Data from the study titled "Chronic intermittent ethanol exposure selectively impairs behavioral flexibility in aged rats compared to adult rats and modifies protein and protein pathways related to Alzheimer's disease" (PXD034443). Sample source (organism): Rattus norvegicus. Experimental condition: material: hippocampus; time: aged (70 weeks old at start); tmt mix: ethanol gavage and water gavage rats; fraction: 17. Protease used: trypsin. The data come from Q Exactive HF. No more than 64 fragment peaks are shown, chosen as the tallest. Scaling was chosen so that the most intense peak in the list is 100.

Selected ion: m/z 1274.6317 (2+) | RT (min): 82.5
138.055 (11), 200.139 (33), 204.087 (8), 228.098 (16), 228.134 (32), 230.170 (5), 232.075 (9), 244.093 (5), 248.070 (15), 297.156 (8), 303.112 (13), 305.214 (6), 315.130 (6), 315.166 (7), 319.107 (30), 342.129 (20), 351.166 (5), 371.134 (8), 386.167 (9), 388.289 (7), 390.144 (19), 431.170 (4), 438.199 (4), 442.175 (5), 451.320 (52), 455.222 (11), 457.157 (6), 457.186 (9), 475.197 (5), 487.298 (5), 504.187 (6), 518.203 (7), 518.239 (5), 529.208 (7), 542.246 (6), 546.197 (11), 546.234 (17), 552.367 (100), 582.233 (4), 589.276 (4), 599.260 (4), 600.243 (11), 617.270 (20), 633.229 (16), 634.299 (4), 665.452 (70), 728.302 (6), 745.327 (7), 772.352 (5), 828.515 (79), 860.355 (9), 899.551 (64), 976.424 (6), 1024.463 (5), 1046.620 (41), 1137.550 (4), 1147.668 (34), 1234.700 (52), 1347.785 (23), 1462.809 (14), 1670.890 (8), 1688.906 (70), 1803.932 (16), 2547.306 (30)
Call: NISC(cam)AAQDPEDLSTFAYITK(tmtpro)
Estimated confidence: 99%
Elemental formula: C105[13C]7H175N25[15N]2O38S | Calculated monoisotopic mass: 2547.2488 Da | Precursor mass error: +0.0 ppm
Fragment assignments: 552.367: y2+; 828.515: y4+; 1688.906: y12+; 665.452: y3+; 899.551: y5+; 451.320: y1+; 1234.700: y8+; 1046.620: y6+; 1147.668: y7+; 200.139: a2+; 228.134: b2+; 319.107: internal SC(cam)A; 1347.785: y9+; 342.129: internal DPE; 617.270: b6+; 390.144: internal SC(cam)AA; 546.234: b5+; 1803.932: y13+; 248.070: internal SC(cam); 1462.809: y10+; 303.112: internal C(cam)AA; 600.243: b6-NH3+; 457.186: b4-H2O+; 386.167: internal AAQD; 232.075: internal C(cam)A; 860.355: b8+; 1670.890: y12-H2O+; 297.156: b3-H2O+; 315.166: b3+; 745.327: b7+; 529.208: b5-NH3+; 457.157: internal DPED; 315.130: internal AQD; 542.246: internal PEDLS; 305.214: whole tag; 728.302: b7-NH3+; 475.197: b4+; 518.239: a5+; 244.093: internal QD; 599.260: b6-H2O+; 431.170: internal C(cam)AAQ; 589.276: a6+